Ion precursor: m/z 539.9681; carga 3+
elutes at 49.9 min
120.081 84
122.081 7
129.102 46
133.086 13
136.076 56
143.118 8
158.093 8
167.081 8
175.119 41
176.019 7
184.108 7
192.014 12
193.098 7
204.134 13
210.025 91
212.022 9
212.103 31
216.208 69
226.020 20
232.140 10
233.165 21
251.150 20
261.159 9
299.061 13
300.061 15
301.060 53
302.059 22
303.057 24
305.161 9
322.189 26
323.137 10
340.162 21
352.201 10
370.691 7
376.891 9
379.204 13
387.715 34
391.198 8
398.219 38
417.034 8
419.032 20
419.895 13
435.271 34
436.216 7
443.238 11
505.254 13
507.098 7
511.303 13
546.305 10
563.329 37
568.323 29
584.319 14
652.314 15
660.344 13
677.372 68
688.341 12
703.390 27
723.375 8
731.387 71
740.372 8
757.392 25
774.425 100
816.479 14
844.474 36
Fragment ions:
  175.119 y_1 +R
  322.189 y_2 +F
  435.271 y_3 +L
  563.329 y_4 +Q
  677.372 y_5 +N
  774.425 y_6 +P
  387.715 y_6²⁺
  261.159 b_2 +FL
  398.219 b_3 +H
  511.303 b_4 +L
  568.323 b_5 +G
  731.387 b_6 +Y
  844.474 b_7 +L
  158.093 y_1-NH3
  305.161 y_2-NH3
  546.305 y_4-NH3
  660.344 y_5-NH3
  757.392 y_6-NH3
  379.204 y_6-NH3²⁺
  233.165 a_2
  703.390 a_6
  816.479 a_7
  184.108 PN-CO internal
  212.103 PN internal
  251.150 LH internal
  340.162 PNQ internal
  120.081 imm F
  136.076 imm Y
Suggested sequence: FLHLGYLPNQLFR (confidence 0.99)
Elemental formula: C79H116N20O17; Theoretical neutral mass: 1616.8827 Da; Bond coverage: 11 of 12; From protein: ATP-dependent RNA helicase DDX1 (DDX1, Q92499); Position in protein: 726-738; Neutral mass: 1616.882 Da

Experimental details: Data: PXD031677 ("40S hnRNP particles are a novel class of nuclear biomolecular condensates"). Material from Homo sapiens was analysed. Digested with trypsin.